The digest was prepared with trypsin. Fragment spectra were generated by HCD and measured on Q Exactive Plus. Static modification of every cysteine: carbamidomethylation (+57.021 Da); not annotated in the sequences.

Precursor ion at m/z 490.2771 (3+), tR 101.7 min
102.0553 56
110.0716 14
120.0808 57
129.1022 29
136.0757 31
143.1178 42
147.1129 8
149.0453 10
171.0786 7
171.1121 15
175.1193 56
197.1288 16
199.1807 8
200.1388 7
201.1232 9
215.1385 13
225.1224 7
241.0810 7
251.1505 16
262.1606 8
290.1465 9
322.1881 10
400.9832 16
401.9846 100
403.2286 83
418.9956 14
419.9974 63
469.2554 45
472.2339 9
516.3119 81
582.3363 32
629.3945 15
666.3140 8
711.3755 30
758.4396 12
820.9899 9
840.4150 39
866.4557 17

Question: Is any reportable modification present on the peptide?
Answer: No reportable modification.

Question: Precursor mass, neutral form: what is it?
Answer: 1467.809 Da; that is (m/z − 1.00728) times 3.

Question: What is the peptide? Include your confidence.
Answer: HLAFIEEILLDR
Confidence: 0.99

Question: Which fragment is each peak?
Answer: 102.0553 E immonium; 110.0716 H immonium; 120.0808 F immonium; 175.1193 y1; 251.1505 b2; 290.1465 y2; 322.1881 b3; 403.2286 y3; 469.2554 b4; 516.3119 y4; 582.3363 b5; 629.3945 y5; 711.3755 b6; 758.4396 y6; 840.4150 b7

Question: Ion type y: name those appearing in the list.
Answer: y1, y2, y3, y4, y5 and y6.

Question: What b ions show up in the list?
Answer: b2, b3, b4, b5, b6 and b7.